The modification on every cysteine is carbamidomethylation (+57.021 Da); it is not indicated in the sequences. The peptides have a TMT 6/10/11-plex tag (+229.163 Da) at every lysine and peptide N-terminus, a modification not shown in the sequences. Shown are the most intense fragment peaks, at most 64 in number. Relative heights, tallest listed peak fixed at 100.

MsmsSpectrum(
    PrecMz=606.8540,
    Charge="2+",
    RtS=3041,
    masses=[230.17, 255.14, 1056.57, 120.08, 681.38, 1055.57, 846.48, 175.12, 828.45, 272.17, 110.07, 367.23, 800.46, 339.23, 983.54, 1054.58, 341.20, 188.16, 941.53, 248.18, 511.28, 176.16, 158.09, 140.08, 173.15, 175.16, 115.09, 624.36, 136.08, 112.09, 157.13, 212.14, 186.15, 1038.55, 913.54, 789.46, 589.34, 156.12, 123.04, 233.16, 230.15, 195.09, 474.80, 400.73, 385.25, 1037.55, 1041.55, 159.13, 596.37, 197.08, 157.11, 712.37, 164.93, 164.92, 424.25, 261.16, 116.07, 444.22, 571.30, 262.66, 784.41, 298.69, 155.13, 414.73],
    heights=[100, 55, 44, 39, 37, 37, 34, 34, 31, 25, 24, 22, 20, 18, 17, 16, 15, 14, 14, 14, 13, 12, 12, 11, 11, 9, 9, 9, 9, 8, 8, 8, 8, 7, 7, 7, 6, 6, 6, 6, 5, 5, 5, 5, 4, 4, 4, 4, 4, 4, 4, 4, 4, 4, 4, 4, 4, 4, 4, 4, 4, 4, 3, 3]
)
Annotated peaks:
ion	m/z
y(1)	175.12
y(2)	272.17
y(3)	385.25
y(5)	589.34
y(7)	789.46
y(8)	846.48
b(1)	367.23
b(2)	424.25
b(3)	511.28
b(4)	624.36
b(5)	681.38
b(5)^2+	341.20
b(6)	828.45
b(6)^2+	414.73
b(7)	941.53
y(1)-H2O	157.11
y(1)-NH3	158.09
y(2)-NH3	255.14
a(1)	339.23
a(4)	596.37
a(6)	800.46
a(7)	913.54
internal-FL-CO	233.16
internal-FL	261.16
Imm-H	110.07
Imm-R-NH3	112.09
Imm-F	120.08
intact tag	230.17
Top hit: HGSLGFLPR (confidence 99%)
Calculated monoisotopic mass: 1211.6978 Da; Mass error: -3.6 ppm; Neutral mass: 1211.693 Da; Residues whose order the peaks leave open: none

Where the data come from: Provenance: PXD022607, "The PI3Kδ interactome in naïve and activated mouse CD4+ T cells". Origin (species): Mus musculus. Sample conditions: material: CD4+ T cell blasts; extract: streptavidin affinity purification; mixed: p110δ-AviTag vs control pull-down, unstimulated vs TCR-stimulated. Cleaved with trypsin. These are HCD spectra acquired on Q Exactive Plus.